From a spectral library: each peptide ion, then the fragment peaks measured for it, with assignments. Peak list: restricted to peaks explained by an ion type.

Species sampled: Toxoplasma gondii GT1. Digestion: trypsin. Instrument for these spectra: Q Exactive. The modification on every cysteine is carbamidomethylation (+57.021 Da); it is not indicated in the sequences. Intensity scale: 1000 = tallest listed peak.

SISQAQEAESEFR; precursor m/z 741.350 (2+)
- 1281.571 [493] "y11"
- 1264.548 [68] "y11-NH3"
- 1194.539 [98] "y10"
- 1066.480 [1000] "y9"
- 995.444 [690] "y8"
- 978.419 [182] "y8-NH3"
- 977.429 [120] "y8-H2O"
- 867.386 [690] "y7"
- 849.380 [83] "y7-H2O"
- 738.341 [600] "y6"
- 667.305 [261] "y5"
- 588.767 [93] "y10-H2O++"
- 538.263 [316] "y4"
- 487.248 [74] "b5"
- 469.241 [78] "b5-H2O"
- 398.204 [70] "b4-H2O"
- 322.187 [241] "y2"
- 287.135 [152] "int SQA"
- 216.098 [675] "int SQ"
- 201.124 [463] "b2"
- 200.104 [82] "int QA"
- 175.119 [241] "y1"
- 173.129 [820] "a2"
- 120.081 [221] "imm(F)"
Probability: 0.99

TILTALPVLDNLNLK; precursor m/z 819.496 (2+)
- 1423.860 [49] "y13"
- 1310.771 [93] "y12"
- 1209.721 [93] "y11"
- 1138.682 [157] "y10"
- 1025.596 [1000] "y9"
- 1008.572 [76] "y9-NH3"
- 829.477 [86] "y7"
- 716.400 [74] "y6"
- 652.369 [66] "int PVLDNL"
- 601.368 [111] "y5"
- 595.381 [62] "b6-H2O"
- 500.308 [95] "b5"
- 482.297 [250] "b5-H2O"
- 425.239 [64] "int PVLD"
- 411.260 [60] "b4-H2O"
- 399.261 [46] "int ILTA"
- 381.249 [56] "int ALPV"
- 328.224 [62] "b3"
- 310.212 [110] "b3-H2O"
- 286.176 [76] "int LTA"
- 268.165 [161] "int LTA-H2O"
- 215.139 [304] "b2"
- 197.128 [125] "b2-H2O"
- 187.144 [299] "a2"
- 147.112 [54] "y1"
- 129.102 [72] "y1-H2O"
Probability: 0.99

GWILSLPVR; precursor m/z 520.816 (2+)
- 797.522 [421] "y7"
- 684.439 [872] "y6"
- 571.355 [712] "y5"
- 484.326 [115] "y4"
- 371.240 [151] "y3"
- 357.191 [166] "b3"
- 354.214 [147] "y3-NH3"
- 244.108 [1000] "b2"
- 216.113 [314] "a2"
- 197.128 [58] "int PV"
- 175.118 [199] "y1"
- 159.091 [47] "imm(W)"
- 86.097 [975] "imm(L/I)"
- 72.081 [243] "imm(V)"
Probability: 0.99